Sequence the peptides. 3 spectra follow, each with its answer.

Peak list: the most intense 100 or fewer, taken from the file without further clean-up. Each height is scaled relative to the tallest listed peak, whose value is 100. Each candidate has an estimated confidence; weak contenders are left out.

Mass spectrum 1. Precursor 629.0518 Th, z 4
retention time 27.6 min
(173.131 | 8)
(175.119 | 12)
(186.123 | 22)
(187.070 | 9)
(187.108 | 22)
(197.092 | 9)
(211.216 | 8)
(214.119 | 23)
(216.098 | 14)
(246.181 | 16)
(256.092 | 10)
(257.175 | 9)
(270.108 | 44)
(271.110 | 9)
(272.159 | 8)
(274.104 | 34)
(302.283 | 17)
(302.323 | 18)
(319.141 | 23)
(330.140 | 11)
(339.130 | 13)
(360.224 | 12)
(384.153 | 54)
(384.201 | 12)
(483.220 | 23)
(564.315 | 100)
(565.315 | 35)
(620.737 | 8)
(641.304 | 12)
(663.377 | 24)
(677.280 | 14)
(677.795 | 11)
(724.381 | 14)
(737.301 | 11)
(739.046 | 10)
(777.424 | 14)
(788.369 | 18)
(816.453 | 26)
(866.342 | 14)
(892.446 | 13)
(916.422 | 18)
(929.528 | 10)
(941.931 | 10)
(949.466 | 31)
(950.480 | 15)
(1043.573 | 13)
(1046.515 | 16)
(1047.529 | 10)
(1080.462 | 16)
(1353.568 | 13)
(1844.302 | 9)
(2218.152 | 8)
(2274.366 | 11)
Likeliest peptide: SVEM(ox)HHETLSEGLPGDNVGFNVK at M+1 - very high, 98%
Explained peaks: 187.108 = b2 | 246.181 = y2 | 256.092 = int(SEG-H2O) | 270.108 = int(PGD) | 271.110 = int(PGD) isotope | 274.104 = int(SEG) | 319.141 = int(GFN) | 360.224 = y3 | 384.153 = int(PGDN) | 483.220 = int(PGDNV) | 564.315 = y5 | 565.315 = y5 isotope | 663.377 = y6 | 677.280 = b12(2+) | 737.301 = b6 | 777.424 = y7 | 866.342 = b7 | 892.446 = y8 | 949.466 = y9 | 1046.515 = y10 | 1080.462 = b9 | 1353.568 = b12

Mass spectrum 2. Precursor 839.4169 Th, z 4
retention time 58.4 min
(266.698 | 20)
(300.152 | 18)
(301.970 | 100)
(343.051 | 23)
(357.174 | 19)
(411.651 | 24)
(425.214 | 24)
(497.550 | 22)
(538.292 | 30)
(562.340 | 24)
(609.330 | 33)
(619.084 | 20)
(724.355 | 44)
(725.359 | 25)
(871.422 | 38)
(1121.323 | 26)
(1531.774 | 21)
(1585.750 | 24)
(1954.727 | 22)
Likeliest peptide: LDALAGSHPIEVDVNHVDEIDEIFDAISYR at M+2 - high, 90%
Explained peaks: 300.152 = b3 | 425.214 = y3 | 538.292 = y4 | 609.330 = y5 | 724.355 = y6 | 725.359 = y6 isotope | 871.422 = y7 | 1531.774 = b15

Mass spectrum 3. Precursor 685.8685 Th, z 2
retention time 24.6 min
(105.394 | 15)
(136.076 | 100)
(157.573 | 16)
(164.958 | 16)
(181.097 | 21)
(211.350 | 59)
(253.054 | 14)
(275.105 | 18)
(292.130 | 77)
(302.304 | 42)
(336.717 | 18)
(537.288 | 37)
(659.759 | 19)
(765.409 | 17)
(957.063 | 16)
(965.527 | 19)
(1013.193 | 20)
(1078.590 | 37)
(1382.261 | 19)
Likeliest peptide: YQITVIDAPGHR at M+1 - high, 90%
Explained peaks: 136.076 = imm. Y | 275.105 = b2-NH3 | 292.130 = b2 | 537.288 = y5 | 765.409 = y7 | 965.527 = y9 | 1078.590 = y10

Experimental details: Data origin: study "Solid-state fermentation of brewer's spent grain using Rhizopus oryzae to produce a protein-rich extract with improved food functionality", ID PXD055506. The study covers Hordeum vulgare and Rhizopus arrhizus. Proteins extracted in iST PreOmics Lyse buffer with focused ultrasonication, digested with the iST PreOmics kit; LC-MS/MS on a Q Exactive HF. The digestion used trypsin. Precursors were fragmented using HCD; instrument: Q Exactive HF.